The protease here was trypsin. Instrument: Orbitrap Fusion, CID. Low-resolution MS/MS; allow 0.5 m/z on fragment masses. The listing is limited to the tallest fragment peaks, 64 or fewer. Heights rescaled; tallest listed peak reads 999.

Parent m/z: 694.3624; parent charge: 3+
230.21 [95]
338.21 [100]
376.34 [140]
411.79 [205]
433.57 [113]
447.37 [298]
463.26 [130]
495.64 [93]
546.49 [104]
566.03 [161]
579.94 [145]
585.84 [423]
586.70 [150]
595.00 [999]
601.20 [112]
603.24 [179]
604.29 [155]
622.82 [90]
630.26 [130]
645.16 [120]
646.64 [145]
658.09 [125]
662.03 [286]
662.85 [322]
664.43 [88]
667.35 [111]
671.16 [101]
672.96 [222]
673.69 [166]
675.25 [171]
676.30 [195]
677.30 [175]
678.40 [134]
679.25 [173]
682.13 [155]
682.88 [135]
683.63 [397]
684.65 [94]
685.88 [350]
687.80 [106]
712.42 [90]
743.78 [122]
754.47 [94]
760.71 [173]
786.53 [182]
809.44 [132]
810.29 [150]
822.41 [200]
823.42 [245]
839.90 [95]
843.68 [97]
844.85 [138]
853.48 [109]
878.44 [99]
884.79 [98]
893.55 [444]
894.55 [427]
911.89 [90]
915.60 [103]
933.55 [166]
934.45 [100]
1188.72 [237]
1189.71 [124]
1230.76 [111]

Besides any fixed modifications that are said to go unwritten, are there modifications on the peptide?
Yes. To be listed: a TMT 6/10/11-plex tag on the N-terminus and carbamidomethylation on C2.

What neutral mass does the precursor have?
It comes to 2080.065 Da, via (m/z − 1.00728) × 3.

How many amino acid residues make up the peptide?
Residue count: 16.

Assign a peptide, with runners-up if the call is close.
(tmt)-TC(cam)LAFAPTGPQLEQYR (confident)

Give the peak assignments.
m/z 338.21: y2 +YR
m/z 933.55: y7
m/z 1188.72: y10 +PTG
m/z 595.00: y10^2
m/z 630.26: y11^2 +A
m/z 675.25: b4
m/z 822.41: b5 +F
m/z 893.55: b6 +A
m/z 585.84: y10-18^2
m/z 566.03: b9-18^2
m/z 463.26: a2
m/z 546.49: y9^2 or b8^2
m/z 934.45: y7+i
m/z 1189.71: y10+i

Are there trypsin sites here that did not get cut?
The peptide contains none.

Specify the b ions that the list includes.
b4, b5 and b6.

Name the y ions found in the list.
y2, y7, y10 and y11.

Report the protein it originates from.
histidine kinase (PAPYR_5602, A0ABQ8UMS0), residues 869 to 884.